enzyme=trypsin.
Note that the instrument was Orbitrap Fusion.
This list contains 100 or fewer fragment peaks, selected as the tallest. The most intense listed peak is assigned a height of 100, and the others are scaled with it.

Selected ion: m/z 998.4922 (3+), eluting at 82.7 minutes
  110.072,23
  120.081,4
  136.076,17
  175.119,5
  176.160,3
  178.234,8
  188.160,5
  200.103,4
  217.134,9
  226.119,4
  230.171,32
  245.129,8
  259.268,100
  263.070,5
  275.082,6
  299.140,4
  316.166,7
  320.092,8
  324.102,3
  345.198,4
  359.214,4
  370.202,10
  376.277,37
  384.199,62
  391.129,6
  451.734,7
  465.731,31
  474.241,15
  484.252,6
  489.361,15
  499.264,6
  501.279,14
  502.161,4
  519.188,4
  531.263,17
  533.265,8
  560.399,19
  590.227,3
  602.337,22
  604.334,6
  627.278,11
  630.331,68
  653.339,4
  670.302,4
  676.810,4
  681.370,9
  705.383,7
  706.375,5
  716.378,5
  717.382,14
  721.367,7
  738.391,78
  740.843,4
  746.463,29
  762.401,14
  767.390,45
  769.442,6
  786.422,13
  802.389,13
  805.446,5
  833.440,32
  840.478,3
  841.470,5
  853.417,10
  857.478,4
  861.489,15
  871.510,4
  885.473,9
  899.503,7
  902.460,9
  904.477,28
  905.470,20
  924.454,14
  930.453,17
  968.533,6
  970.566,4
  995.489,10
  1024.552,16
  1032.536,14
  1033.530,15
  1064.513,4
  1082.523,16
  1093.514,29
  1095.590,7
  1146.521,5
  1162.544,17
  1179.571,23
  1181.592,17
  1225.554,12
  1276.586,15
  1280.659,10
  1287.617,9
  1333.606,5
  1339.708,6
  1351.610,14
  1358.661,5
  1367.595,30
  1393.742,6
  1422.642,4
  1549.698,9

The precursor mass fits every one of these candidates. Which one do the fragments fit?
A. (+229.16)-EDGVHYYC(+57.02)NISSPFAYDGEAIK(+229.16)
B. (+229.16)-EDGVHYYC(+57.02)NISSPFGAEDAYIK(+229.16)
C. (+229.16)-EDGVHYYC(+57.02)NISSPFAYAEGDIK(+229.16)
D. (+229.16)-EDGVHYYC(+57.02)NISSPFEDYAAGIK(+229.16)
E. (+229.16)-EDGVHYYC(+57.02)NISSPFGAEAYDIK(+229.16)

A fits best.

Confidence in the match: 0.90
Peak identities: 376.277 = y1; 489.361 = y2; 560.399 = y3; 746.463 = y5; 861.489 = y6; 1024.552 = y7; 1095.590 = y8; 1339.708 = y10; 359.214 = b1; 474.241 = b2; 531.263 = b3; 630.331 = b4; 767.390 = b5; 384.199 = b5^2; 930.453 = b6; 465.731 = b6^2; 1093.514 = b7; 627.278 = b8^2; 1367.595 = b9; 740.843 = b10^2; 1549.698 = b11-H2O; 602.337 = a4; 902.460 = a6; 316.166 = int(PFA); 110.072 = immonium H; 120.081 = immonium F; 136.076 = immonium Y; 230.171 = whole tag